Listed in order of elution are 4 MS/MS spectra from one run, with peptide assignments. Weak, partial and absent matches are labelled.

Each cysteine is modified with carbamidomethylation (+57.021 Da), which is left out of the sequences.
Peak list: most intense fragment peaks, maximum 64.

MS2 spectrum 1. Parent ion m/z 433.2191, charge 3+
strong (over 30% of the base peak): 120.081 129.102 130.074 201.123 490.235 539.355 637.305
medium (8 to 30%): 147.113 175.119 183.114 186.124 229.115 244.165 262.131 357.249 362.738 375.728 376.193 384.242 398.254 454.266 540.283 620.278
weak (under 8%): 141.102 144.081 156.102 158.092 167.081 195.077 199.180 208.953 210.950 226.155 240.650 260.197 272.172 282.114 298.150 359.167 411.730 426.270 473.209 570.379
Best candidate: no confident match

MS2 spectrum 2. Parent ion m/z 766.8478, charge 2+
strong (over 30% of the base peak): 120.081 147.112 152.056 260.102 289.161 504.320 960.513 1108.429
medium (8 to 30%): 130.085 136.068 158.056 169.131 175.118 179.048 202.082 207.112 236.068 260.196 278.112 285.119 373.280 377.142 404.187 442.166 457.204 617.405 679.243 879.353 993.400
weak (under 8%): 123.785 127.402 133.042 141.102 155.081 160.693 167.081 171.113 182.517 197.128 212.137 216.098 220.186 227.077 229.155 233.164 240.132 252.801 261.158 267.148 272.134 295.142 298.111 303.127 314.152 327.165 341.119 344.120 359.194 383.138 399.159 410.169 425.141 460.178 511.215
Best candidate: unknown

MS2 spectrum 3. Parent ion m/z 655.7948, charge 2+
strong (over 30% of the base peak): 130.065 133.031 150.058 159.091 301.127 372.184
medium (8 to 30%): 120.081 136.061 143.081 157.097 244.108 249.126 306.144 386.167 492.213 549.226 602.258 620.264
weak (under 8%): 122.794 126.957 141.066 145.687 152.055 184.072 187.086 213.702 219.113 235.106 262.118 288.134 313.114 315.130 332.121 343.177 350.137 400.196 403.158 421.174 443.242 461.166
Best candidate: not identified

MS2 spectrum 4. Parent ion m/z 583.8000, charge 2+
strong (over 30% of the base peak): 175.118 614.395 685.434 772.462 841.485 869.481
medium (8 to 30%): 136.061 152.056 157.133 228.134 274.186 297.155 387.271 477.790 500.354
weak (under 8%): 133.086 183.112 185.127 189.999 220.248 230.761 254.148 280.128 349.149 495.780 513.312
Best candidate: IS[Phospho]NEQKIVR
Chance of being right: 90%
Mods: phosphorylation on S2
Elemental formula: C46H84N15O18P
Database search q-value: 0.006
Peak labels: 175.118 = y1, 183.112 = b2-H3PO4, 274.186 = y2, 297.155 = b3-H3PO4, 387.271 = y3, 772.462 = y6, 869.481 = y7-NH3

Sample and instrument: The sample was prepared from Homo sapiens. Proteomic and phosphoproteomic profiling of a panel of AML, esophageal and hepatocellular carcinoma cell lines, each grown in three independent cultures, to train a machine learning model that ranks anti-cancer drugs by efficacy. Runs are basal profiles without drug treatment. Conditions of this sample: material: cancer cell line. Digest: trypsin. Spectra were acquired on Q Exactive Plus.